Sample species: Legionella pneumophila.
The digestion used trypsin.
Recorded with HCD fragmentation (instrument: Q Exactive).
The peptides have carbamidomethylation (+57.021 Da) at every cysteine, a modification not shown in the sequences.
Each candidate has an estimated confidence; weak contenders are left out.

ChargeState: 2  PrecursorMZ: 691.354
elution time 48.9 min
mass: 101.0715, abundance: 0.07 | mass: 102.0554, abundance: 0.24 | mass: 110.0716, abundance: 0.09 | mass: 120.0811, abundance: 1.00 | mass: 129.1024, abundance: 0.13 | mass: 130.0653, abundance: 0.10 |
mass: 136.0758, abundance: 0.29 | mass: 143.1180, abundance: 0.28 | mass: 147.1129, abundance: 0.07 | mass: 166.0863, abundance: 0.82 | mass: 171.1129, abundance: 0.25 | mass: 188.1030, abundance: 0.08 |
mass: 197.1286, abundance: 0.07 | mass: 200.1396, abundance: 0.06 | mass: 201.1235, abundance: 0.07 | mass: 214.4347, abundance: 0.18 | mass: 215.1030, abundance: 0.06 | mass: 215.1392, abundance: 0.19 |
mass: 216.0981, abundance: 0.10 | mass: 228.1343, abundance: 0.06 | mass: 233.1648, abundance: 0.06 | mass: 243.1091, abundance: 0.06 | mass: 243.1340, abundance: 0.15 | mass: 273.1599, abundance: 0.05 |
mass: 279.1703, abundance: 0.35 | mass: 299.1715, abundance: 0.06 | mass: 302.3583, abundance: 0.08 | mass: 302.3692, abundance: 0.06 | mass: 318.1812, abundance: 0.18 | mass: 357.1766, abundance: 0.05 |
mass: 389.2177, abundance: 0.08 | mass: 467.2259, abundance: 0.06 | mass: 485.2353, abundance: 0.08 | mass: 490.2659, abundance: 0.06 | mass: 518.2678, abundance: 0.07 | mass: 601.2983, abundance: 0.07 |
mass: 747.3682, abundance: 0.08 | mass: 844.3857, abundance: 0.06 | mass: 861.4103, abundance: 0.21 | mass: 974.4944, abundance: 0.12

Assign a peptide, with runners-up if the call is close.
AVFATEQNIELF - 0.99

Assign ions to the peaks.
166.0863 [y1] | 279.1703 [y2] | 171.1129 [b2] | 318.1812 [b3] | 389.2177 [b4] | 490.2659 [b5] | 747.3682 [b7] | 861.4103 [b8] | 974.4944 [b9] | 601.2983 [b6-18] | 844.3857 [b8-17] | 143.1180 [a2] | 200.1396 [internal NI-28] | 215.1392 [internal IE-28] | 228.1343 [internal NI] | 243.1091 [internal QN] | 243.1340 [internal IE] | 357.1766 [internal NIE] | 485.2353 [internal EQNI] | 101.0715 [imm. Q] | 102.0554 [imm. E] | 120.0811 [imm. F]

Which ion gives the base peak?
At m/z 120.0811 the ion is imm. F, which denotes the immonium ion of phenylalanine.

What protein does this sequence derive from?
Large ribosomal subunit protein bL9 (rplI, Q5ZV51), residues 36 to 47.

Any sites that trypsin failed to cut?
No missed sites.